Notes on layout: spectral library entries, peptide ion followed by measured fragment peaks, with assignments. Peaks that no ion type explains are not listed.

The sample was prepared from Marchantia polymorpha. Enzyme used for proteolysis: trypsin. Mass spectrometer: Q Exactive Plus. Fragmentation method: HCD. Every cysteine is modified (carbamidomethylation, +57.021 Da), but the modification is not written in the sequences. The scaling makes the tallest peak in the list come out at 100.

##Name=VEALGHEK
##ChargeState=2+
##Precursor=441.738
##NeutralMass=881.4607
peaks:
(102.055, 12) [imm E]
(110.071, 12) [imm H]
(129.102, 16) [y1-H2O]
(130.086, 6) [y1-NH3]
(147.112, 12) [y1]
(157.133, 3) [internal-AL-CO]
(167.092, 2) [internal-GH-CO]
(173.092, 2) [internal-EA-CO]
(185.128, 3) [internal-AL]
(195.088, 5) [internal-GH]
(201.086, 2) [internal-EA]
(201.123, 93) [a2]
(229.118, 64) [b2]
(242.149, 4) [internal-ALG]
(258.144, 6) [y2-H2O]
(267.108, 4) [internal-HE]
(276.155, 8) [y2]
(292.164, 3) [y5^2]
(300.155, 15) [b3]
(308.170, 3) [internal-LGH]
(324.129, 5) [internal-GHE]
(327.681, 4) [y6^2]
(379.208, 10) [internal-ALGH]
(383.197, 18) [y7-H2O^2]
(392.200, 2) [y7^2]
(413.214, 11) [y3]
(437.216, 4) [internal-LGHE]
(452.225, 2) [y4-H2O]
(470.236, 29) [y4]
(583.319, 19) [y5]
(636.347, 6) [y6-H2O]
(654.356, 100) [y6]
(765.389, 12) [y7-H2O]
(783.398, 44) [y7]
Reliability: near certain, 99%